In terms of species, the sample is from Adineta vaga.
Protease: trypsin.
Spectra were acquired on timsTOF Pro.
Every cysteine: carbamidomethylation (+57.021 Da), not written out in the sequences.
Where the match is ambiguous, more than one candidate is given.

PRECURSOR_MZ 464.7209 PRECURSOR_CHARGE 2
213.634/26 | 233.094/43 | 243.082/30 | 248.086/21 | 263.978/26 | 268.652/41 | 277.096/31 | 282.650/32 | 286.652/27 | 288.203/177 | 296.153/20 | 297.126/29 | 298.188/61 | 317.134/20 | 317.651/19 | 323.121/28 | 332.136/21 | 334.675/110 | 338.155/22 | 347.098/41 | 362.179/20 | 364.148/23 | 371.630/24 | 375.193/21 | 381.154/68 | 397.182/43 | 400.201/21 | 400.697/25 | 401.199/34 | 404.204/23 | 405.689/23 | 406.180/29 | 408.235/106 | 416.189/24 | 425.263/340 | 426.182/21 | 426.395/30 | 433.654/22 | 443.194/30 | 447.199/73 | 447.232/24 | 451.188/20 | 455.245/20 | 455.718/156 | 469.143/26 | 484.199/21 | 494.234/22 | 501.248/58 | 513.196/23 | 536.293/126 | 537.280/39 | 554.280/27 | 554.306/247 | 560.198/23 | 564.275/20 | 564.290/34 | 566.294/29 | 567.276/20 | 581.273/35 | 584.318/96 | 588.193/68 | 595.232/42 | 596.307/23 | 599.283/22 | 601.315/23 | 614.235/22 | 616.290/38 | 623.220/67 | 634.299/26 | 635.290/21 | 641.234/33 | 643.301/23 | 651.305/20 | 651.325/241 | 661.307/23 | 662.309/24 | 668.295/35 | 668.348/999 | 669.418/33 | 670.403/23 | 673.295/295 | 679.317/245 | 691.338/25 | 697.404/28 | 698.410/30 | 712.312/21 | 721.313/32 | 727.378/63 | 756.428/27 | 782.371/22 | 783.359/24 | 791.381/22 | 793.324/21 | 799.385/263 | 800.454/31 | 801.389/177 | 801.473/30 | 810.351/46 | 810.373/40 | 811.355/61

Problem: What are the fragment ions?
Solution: 288.203 is y(2) +IR, 425.263 is y(3) +H, 554.306 is y(4) +E, 668.348 is y(5) +N, 334.675 is y(5)^2, 799.385 is y(6) +M, 400.201 is y(6)^2, 641.234 is b(5), 408.235 is y(3)-NH3, 536.293 is y(4)-H2O, 537.280 is y(4)-NH3, 268.652 is y(4)-H2O^2, 651.325 is y(5)-NH3, 243.082 is b(2)-H2O, 623.220 is b(5)-H2O, 233.094 is a(2), 455.718 is precursor-H2O^2, 381.154 is int(NEH), 494.234 is int(NEHI)

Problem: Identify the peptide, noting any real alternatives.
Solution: EMNEHIR, probability 0.98

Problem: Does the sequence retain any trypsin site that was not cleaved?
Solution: It has none.

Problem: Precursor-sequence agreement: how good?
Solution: Calculated m/z: 464.7189; error: +4.3 ppm.